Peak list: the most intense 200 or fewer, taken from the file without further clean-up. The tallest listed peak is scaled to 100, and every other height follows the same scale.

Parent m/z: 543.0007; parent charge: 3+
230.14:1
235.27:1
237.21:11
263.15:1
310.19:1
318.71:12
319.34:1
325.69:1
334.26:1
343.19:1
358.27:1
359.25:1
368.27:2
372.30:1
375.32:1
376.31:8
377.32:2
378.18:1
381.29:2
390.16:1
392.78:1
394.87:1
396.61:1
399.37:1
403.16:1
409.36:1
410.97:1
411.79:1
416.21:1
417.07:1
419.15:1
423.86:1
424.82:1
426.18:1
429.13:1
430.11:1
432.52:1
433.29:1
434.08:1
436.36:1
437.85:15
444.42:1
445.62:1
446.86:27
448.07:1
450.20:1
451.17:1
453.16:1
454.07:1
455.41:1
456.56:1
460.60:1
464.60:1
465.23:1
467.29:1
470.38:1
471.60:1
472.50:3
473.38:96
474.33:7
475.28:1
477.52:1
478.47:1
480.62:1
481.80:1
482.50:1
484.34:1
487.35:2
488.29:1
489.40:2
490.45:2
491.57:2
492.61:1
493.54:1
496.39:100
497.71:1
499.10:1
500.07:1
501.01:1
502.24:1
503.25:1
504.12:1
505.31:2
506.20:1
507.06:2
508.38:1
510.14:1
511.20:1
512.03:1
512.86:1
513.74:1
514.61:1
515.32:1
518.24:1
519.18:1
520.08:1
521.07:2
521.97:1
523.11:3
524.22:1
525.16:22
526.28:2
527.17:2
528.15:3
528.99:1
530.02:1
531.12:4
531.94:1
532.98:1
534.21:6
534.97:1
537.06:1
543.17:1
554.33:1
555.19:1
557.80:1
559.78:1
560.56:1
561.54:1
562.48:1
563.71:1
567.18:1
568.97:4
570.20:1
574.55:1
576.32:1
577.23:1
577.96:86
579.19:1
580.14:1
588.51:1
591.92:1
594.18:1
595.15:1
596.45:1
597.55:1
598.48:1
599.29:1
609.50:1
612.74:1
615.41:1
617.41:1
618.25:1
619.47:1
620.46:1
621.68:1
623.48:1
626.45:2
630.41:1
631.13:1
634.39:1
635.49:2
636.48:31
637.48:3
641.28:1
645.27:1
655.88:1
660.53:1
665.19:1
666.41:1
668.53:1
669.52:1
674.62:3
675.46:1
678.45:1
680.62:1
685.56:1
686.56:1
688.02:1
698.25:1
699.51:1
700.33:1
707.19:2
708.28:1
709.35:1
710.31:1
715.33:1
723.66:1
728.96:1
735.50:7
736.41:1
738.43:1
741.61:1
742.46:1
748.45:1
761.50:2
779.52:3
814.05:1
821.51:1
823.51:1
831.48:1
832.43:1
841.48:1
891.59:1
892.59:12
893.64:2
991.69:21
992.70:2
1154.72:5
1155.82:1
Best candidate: [TMT6plex]-FLSTTIVYPK[TMT6plex]
Est. probability: 99%
Elemental formula: C73[13C]8H129N13[15N]2O19 | Intensity explained: 73% | Bonds covered: 6 of 9 | Neutral mass: 1625.980 Da | Residues whose order the peaks leave open: F1-L2, S3-T5
Ions assigned: y1 (376.31) | y2 (473.38) | y2++ (237.21) | y3 (636.48) | y3++ (318.71) | y4 (735.50) | y4++ (368.27) | b2 (490.45) | b5 (779.52) | b6 (892.59) | b6++ (446.86) | b7 (991.69) | b7++ (496.39) | b8 (1154.72) | b8++ (577.96) | b2-H2O (472.50) | b6-H2O++ (437.85) | b7-H2O++ (487.35) | b8-H2O++ (568.97) | y2 isotope (474.33) | y3 isotope (637.48) | y4 isotope (736.41) | b6 isotope (893.64) | b7 isotope (992.70) | b8 isotope (1155.82)

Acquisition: This one is from Homo sapiens. Recorded for this sample: run type: fraction series; strain: Jurkat; material: cells; health: T-cell acute lymphoblastic leukemia cell line; time: 4 hours; tmt channels: vehicle (DMSO) x3, ALV1 1 µM, ALV2 1 µM; fraction: 16. Digestion protease: trypsin. Instrument and fragmentation method: Orbitrap Fusion Lumos, CID. Expect fragment mass errors of up to 0.5 m/z.